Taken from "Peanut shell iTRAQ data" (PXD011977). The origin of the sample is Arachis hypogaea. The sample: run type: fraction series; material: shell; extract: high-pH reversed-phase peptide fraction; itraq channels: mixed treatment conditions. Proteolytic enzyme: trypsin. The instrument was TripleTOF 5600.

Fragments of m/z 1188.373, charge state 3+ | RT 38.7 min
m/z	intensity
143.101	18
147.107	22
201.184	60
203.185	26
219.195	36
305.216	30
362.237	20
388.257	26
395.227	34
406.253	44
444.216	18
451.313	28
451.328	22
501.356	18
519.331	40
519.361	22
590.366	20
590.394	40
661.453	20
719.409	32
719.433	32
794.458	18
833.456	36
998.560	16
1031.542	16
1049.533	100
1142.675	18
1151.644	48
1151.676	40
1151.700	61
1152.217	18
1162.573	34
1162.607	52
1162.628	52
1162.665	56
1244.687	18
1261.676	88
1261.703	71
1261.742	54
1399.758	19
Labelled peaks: y1 +K(itraq8) = 451.313, y3 +PI = 661.453, y4++ +N = 388.257, y18++ = 1151.676, b1 +(itraq8)-T = 406.253, b4 +LAE = 719.433, b5 +N = 833.456, b7 +SE = 1049.533, b8 +L = 1162.628, b9 +V = 1261.703, y18-H2O++ = 1142.675, b7-H2O = 1031.542, b9-NH3 = 1244.687, PPLS internal = 395.227
Sequences that fit:
#1 (itraq8)-TLAENSELVPPLSPGQEIIRPIENPIK(itraq8) [fairly high]
Modifications: an iTRAQ 8-plex tag on the N-terminus and an iTRAQ 8-plex tag on K27 | Calculated mass: 3562.0232 Da | Residues the ladder does not order: L2-E4, S6-E7, P10-E23, P25-I26